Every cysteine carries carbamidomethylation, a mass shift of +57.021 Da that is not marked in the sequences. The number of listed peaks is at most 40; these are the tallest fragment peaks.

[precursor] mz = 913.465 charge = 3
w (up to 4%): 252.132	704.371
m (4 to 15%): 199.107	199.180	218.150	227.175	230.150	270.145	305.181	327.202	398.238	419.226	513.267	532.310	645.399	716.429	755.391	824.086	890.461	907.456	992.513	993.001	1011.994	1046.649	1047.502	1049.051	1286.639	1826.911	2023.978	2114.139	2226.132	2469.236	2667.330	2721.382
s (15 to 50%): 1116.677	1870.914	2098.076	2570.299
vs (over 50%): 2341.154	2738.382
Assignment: APTKDELLECYRNEFGVAILNSAK
Certainty: 0.99
Not ruled out: none in contention
Elemental formula: C120H192N32O39S
Bonds covered: 14 of 23
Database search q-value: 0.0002
Protein match: Putative glyceraldehyde-3-phosphate dehydrogenase, phosphorylating (gap, A0A060HNE8)
Protein positions: 266-289
Taxon: Nitrososphaera viennensis
Residues whose order the peaks leave open: E9-V17, A23-K24
What each peak is:
ion	m/z
int PT	199.107
int LL-CO	199.180
y2+	218.150
int LL	227.175
int TK	230.150
b3-H2O+	252.132
b3+	270.145
y3+	305.181
int PTK	327.202
b4+	398.238
y4+	419.226
b5+	513.267
y5+	532.310
y6+	645.399
y7+	716.429
b7+	755.391
parent-H2O+++	907.456
y17++	992.513
b17++	1011.994
b18++	1047.502
y18++	1049.051
y16+	1870.914
y19+	2226.132
y20+	2341.154
y21+	2469.236
y22+	2570.299
y23+	2667.330
parent+	2738.382

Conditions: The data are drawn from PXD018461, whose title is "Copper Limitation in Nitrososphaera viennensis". Source organism: Nitrososphaera viennensis EN76. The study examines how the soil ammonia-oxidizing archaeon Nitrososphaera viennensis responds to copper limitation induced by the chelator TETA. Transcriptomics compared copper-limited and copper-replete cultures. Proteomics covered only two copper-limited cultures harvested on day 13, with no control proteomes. The sample: strain: EN76; material: cells; treatment: copper limitation (TETA chelator); time: 13 days; extract: TRIzol protein extract. Digest: trypsin. The mass spectrometer was Q Exactive Plus. Fragment m/z values are singly charged equivalents where a charge could be assigned, and as recorded otherwise.